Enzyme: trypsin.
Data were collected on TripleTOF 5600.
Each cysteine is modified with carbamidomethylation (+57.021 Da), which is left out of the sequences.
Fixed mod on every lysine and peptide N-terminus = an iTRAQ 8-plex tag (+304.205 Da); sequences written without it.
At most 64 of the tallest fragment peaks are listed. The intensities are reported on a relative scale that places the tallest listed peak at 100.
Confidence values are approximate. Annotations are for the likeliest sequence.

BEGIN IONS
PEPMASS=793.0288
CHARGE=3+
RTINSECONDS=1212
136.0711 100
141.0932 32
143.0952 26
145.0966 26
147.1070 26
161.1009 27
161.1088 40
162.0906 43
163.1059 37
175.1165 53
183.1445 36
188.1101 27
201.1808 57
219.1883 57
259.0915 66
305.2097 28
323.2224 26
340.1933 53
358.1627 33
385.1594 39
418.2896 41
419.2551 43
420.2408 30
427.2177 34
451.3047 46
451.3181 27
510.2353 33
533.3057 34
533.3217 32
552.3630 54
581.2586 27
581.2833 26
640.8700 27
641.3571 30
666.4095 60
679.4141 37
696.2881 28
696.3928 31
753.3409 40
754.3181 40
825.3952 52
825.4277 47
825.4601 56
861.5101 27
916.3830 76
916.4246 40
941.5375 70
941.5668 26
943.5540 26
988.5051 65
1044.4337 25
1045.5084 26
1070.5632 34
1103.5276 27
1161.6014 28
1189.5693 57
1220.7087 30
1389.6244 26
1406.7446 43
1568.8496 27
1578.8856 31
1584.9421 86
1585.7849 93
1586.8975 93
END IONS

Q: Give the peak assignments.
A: 916.3830 [y8], 988.5051 [b5], 1189.5693 [b8], 175.1165 [y1], 825.4277 [b4], 418.2896 [b1], 510.2353 [y4], 533.3217 [b2], 696.3928 [b3], 305.2097 [intact tag], 696.2881 [y6], 581.2586 [y5], 1045.5084 [b6], 1044.4337 [y9]

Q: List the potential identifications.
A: LDYEYGGSGSQYGDAYGDR
How sure: 0.99
Close rivals: none close

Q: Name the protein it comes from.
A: RRM domain-containing protein (Ahy_B09g095331, A0A444XDJ1), residues 705 to 723; the same sequence is also encoded elsewhere (other genes: 2).

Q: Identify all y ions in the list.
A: y1, y4, y5, y6, y8 and y9.